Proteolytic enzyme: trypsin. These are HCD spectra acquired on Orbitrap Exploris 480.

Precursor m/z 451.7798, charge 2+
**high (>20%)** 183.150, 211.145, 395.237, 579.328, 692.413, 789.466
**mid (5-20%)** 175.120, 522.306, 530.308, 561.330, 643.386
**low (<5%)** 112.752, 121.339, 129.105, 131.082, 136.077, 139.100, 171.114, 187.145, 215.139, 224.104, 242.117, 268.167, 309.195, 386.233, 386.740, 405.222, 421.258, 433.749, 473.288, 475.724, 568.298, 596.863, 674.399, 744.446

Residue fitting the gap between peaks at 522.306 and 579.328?
The gap is 57.022, which matches glycine (G), residue mass 57.021.

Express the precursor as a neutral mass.
M = (m/z − 1.00728) × 2 = 901.545 Da.

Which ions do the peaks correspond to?
175.12: y1
421.26: y3
522.31: y4
579.33: y5
692.41: y6
789.47: y7
395.24: y7²⁺
211.15: b2
674.40: y6-H2O
386.23: y7-H2O²⁺
183.15: a2
171.11: int. IG
268.17: int. PIG

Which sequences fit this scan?
LPIGTFVR - confident, 99%

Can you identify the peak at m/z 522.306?
m/z 522.306 is due to y4, that is, the last 4 residues (TFVR), charge 1+.

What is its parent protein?
2-oxoacid:ferredoxin oxidoreductase subunit beta (C3Y92_08660, A0A4V0YQS2, Solidesulfovibrio carbinolicus), residues 246 to 253.

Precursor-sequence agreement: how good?
A theoretical m/z of 451.7765 puts the error at +7.2 ppm.

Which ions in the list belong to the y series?
y1, y3, y4, y5, y6 and y7.